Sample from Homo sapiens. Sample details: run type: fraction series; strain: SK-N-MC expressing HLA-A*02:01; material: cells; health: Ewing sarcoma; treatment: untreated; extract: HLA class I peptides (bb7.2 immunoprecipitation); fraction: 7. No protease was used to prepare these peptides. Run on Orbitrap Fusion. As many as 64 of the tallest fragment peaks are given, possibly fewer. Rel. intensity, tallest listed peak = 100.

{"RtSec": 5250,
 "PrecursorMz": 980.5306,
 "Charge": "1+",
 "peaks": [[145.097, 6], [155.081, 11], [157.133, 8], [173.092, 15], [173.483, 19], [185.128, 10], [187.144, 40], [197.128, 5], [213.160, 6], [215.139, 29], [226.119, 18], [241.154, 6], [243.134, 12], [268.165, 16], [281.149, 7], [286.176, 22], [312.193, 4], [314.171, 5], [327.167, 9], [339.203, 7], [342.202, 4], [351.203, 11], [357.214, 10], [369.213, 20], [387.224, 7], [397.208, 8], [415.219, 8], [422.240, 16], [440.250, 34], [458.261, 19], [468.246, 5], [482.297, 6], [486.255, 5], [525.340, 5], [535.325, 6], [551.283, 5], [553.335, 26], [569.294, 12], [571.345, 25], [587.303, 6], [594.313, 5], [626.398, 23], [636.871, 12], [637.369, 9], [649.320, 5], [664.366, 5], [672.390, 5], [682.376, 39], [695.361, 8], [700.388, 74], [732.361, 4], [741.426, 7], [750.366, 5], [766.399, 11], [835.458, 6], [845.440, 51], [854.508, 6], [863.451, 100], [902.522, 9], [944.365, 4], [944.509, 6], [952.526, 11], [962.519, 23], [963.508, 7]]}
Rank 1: TIATALEYV
Confidence in the match: 0.99
Other possibilities: n/a
Modifications: none; Monoisotopic mass: 979.5226 Da; Bond coverage: 7 of 8; Residues the ladder does not order: T1-I2
Peaks accounted for: 281.149 = y2 +YV, 594.313 = y5 +ALE, 695.361 = y6 +T, 766.399 = y7 +A, 215.139 = b2 +TI, 286.176 = b3 +A, 387.224 = b4 +T, 458.261 = b5 +A, 571.345 = b6 +L, 700.388 = b7 +E, 863.451 = b8 +Y, 369.213 = b4-H2O, 440.250 = b5-H2O, 553.335 = b6-H2O, 682.376 = b7-H2O, 845.440 = b8-H2O, 187.144 = a2, 672.390 = a7, 835.458 = a8, 962.519 = p-H2O, 963.508 = p-NH3, 145.097 = AT-CO internal, 155.081 = AT-H2O internal, 157.133 = IA-CO internal, 173.092 = AT internal, 185.128 = IA internal, 243.134 = LE internal, 314.171 = ALE internal, 357.214 = IATA internal, 415.219 = TALE internal